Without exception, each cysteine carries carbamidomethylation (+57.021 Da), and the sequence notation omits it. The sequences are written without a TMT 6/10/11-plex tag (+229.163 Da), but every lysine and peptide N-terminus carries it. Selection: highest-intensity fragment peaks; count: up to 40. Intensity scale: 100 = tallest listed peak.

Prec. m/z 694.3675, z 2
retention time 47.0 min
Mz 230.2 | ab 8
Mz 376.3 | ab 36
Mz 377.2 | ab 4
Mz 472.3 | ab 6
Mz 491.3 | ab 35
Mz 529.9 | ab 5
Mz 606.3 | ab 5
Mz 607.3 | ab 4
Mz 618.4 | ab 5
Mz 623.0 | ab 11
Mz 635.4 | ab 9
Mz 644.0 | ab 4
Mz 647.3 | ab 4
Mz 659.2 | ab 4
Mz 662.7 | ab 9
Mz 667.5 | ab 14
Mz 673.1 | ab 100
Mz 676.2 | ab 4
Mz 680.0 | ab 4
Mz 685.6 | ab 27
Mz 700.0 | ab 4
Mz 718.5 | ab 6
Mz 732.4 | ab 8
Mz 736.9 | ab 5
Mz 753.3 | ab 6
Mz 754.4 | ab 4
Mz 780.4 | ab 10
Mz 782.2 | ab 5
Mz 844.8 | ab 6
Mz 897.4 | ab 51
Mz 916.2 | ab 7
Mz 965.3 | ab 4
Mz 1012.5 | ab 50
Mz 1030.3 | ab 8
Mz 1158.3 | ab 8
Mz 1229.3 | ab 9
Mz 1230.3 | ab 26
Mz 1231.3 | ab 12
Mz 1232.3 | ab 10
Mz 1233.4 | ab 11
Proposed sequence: M[Oxidation]DNTTFGK, about even
Measured neutral mass: 1386.720 Da
Assigned peaks:
Mz 230.2 | ab 8 | label unknown
Mz 376.3 | ab 36 | label y1
Mz 377.2 | ab 4 | label unknown
Mz 472.3 | ab 6 | label unknown
Mz 491.3 | ab 35 | label unknown
Mz 529.9 | ab 5 | label unknown
Mz 606.3 | ab 5 | label b3
Mz 607.3 | ab 4 | label unknown
Mz 618.4 | ab 5 | label unknown
Mz 623.0 | ab 11 | label unknown
Mz 635.4 | ab 9 | label unknown
Mz 644.0 | ab 4 | label unknown
Mz 647.3 | ab 4 | label unknown
Mz 659.2 | ab 4 | label unknown
Mz 662.7 | ab 9 | label unknown
Mz 667.5 | ab 14 | label unknown
Mz 673.1 | ab 100 | label unknown
Mz 676.2 | ab 4 | label unknown
Mz 680.0 | ab 4 | label unknown
Mz 685.6 | ab 27 | label precursor-H2O++
Mz 700.0 | ab 4 | label unknown
Mz 718.5 | ab 6 | label unknown
Mz 732.4 | ab 8 | label unknown
Mz 736.9 | ab 5 | label unknown
Mz 753.3 | ab 6 | label unknown
Mz 754.4 | ab 4 | label unknown
Mz 780.4 | ab 10 | label a5
Mz 782.2 | ab 5 | label unknown
Mz 844.8 | ab 6 | label unknown
Mz 897.4 | ab 51 | label unknown
Mz 916.2 | ab 7 | label unknown
Mz 965.3 | ab 4 | label unknown
Mz 1012.5 | ab 50 | label b7
Mz 1030.3 | ab 8 | label unknown
Mz 1158.3 | ab 8 | label unknown
Mz 1229.3 | ab 9 | label unknown
Mz 1230.3 | ab 26 | label unknown
Mz 1231.3 | ab 12 | label unknown
Mz 1232.3 | ab 10 | label unknown
Mz 1233.4 | ab 11 | label unknown

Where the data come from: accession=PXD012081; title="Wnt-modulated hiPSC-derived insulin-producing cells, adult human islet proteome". Derived from Homo sapiens. Recorded for this sample: run type: fraction series; material: hiPSC-derived pancreatic endocrine cells and adult pancreatic islets (mixed in TMT pool); extract: basic pH reversed-phase peptide fraction. Digestion: trypsin. How were the spectra acquired? On Orbitrap Fusion, using CID. Fragment tolerance: 0.5 m/z.